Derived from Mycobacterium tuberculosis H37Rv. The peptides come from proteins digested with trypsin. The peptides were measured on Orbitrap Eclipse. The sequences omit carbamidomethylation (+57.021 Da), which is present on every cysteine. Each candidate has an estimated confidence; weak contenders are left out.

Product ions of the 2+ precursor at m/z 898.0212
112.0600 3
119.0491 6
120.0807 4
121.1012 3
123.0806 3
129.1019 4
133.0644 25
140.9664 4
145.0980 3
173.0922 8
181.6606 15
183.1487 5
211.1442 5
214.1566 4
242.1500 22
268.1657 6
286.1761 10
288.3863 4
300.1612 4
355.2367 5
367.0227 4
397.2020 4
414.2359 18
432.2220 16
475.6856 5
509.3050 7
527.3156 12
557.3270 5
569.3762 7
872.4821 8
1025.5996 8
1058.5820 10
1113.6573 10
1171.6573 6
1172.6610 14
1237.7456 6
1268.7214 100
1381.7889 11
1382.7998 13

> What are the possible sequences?
TALQLPLSVVLIDAGER
Reliability: 99%

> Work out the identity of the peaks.
1268.7214 (y12) | 242.1500 (internal LQ) | 414.2359 (b4) | 432.2220 (y4) | 1382.7998 (y13 iso1) | 527.3156 (b5) | 1381.7889 (y13) | 1058.5820 (y10) | 286.1761 (b3) | 872.4821 (y8) | 173.0922 (b2) | 509.3050 (b5-H2O) | 1171.6573 (y11) | 268.1657 (b3-H2O) | 211.1442 (internal LP) | 183.1487 (internal LP-CO) | 355.2367 (internal LQL) | 397.2020 (b4-NH3) | 214.1566 (internal LQ-CO) | 145.0980 (a2)

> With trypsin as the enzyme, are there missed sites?
None.

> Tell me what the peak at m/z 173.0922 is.
m/z: 173.0922 | Ion: b2 | Description: the first 2 residues (TA), charge 1+